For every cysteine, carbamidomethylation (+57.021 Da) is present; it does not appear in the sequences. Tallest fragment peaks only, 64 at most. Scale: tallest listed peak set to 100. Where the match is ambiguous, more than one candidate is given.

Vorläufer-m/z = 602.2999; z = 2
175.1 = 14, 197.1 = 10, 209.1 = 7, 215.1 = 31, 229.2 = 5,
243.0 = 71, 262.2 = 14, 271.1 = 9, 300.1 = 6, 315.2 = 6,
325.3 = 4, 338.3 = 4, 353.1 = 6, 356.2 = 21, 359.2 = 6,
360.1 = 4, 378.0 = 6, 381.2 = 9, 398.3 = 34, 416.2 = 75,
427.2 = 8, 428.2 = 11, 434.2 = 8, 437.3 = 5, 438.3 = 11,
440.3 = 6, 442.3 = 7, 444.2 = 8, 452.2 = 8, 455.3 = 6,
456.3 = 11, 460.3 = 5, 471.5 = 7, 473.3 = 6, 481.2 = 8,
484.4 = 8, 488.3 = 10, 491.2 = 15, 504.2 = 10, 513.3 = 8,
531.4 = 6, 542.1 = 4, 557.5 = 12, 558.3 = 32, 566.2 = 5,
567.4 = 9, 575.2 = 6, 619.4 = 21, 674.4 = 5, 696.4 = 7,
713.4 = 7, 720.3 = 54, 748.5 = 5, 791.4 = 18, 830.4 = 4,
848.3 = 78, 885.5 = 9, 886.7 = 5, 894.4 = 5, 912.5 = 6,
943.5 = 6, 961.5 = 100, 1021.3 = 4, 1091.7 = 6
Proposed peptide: IELGATQGGDDK
Probability: 99%
Elemental formula: C49H82N14O21; Calculated monoisotopic mass: 1202.5779 Da; Precursor error: +6.1 ppm; Share of listed intensity explained: 53%; Measured neutral mass: 1202.585 Da; Order taken from the database: I1-E2, G9-D10, D11-K12
Marked peaks: 215.1 a2; 243.0 b2; 262.2 y2; 338.3 b3-H2O; 356.2 b3; 359.2 y3-H2O; 434.2 y4; 456.3 a5; 484.4 b5; 491.2 y5; 567.4 b6-H2O; 619.4 y6; 696.4 b7-NH3; 713.4 b7; 720.3 y7; 791.4 y8; 830.4 y9-H2O; 848.3 y9; 943.5 y10-H2O; 961.5 y10

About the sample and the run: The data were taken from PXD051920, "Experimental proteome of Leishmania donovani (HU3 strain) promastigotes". This one is from Leishmania donovani. Proteins were cut into peptides with trypsin. Instrument = LTQ Orbitrap Velos. The fragment scans are low resolution (about ±0.5 m/z).